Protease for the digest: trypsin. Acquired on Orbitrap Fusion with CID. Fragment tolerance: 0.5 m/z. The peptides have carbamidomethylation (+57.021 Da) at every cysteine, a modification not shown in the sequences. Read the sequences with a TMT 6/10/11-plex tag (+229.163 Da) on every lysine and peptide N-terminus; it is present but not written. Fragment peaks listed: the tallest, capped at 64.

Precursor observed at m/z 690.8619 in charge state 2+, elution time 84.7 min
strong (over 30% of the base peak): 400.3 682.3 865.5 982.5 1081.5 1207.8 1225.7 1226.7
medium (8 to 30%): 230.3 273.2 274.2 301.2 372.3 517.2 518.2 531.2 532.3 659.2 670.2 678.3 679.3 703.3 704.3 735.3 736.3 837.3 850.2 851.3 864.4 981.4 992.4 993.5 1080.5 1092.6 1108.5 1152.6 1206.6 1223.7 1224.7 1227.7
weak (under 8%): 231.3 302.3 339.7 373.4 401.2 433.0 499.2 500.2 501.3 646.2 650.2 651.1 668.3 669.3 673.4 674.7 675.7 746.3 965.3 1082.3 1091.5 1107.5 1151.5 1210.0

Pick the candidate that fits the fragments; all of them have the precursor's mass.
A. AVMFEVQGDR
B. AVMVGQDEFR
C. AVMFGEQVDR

Choice C, AVMFGEQVDR. Number of matched b and y ions: 10 for A, 7 for B and 15 for C.

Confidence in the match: 99%
Peak annotations: 273.2 a1 | 301.2 b1 | 372.3 a2 | 400.3 b2 | 401.2 b2 isotope | 499.2 y4-H2O | 500.2 y4-NH3 | 517.2 y4 | 531.2 b3 | 646.2 y5 | 678.3 b4 | 703.3 y6 | 735.3 b5 | 850.2 y7 | 864.4 b6 | 981.4 y8 | 992.4 b7 | 1080.5 y9 | 1091.5 b8 | 1206.6 b9